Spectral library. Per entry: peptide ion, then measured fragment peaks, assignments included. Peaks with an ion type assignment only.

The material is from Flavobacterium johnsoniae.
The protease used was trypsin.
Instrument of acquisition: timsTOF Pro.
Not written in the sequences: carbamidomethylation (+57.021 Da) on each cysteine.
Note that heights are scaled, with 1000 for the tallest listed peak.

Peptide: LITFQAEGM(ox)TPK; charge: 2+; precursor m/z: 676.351
(345.208, 336) (y3)
(667.349, 534) (parent-H2O++)
(678.307, 414) (y6)
(685.353, 837) (y7-CH4SO)
(749.355, 1000) (y7)
(877.413, 181) (y8)
(1024.474, 267) (y9)
(1125.532, 293) (y10)
Confidence in the match: near certain

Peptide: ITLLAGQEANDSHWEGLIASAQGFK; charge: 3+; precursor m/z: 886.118
(298.213, 48) (internal-LLA)
(310.211, 230) (b3-H2O)
(328.224, 174) (b3)
(399.260, 198) (internal-TLLA)
(413.314, 46) (a4)
(441.304, 106) (b4)
(484.349, 43) (a5)
(494.338, 28) (b5-H2O)
(512.345, 93) (b5)
(637.329, 103) (y6)
(708.370, 106) (y7)
(765.897, 28) (y14++)
(821.454, 101) (y8)
(880.110, 68) (parent-H2O+++)
(918.463, 30) (b17++)
(980.465, 62) (y18++)
(991.545, 73) (y10)
(1645.795, 88) (y15)
(1830.883, 109) (y17)
(1959.913, 167) (y18)
(2070.955, 68) (y19-NH3)
(2126.970, 108) (y20-H2O)
(2145.002, 869) (y20)
(2199.011, 127) (y21-NH3)
(2216.040, 1000) (y21)
(2329.118, 567) (y22)
(2442.212, 368) (y23)
(2656.351, 177) (parent)
Confidence in the match: near certain

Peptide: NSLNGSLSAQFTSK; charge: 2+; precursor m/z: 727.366
(298.138, 189) (b3-NH3)
(335.191, 185) (y3)
(469.205, 370) (b5-NH3)
(482.259, 311) (y4)
(555.244, 183) (b6-H2O)
(573.270, 209) (b6)
(610.319, 227) (y5)
(686.340, 132) (b7)
(718.370, 260) (parent-H2O++)
(768.386, 1000) (y7)
(881.479, 322) (y8)
(968.509, 260) (y9)
(1025.521, 161) (y10)
(1139.573, 458) (y11)
Confidence in the match: near certain

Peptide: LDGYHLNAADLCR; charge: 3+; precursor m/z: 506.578
(358.149, 142) (internal-GYH)
(448.231, 720) (y3)
(449.195, 78) (b4)
(473.176, 403) (internal-DGYH)
(526.750, 66) (b10-H2O++)
(535.265, 482) (y9++)
(563.262, 237) (y4)
(586.260, 387) (b5)
(634.297, 347) (y5)
(636.786, 81) (y11-NH3++)
(645.305, 703) (y11++)
(705.331, 327) (y6)
(802.352, 169) (y7-NH3)
(819.382, 262) (y7)
(1404.629, 1000) (y12)
Confidence in the match: near certain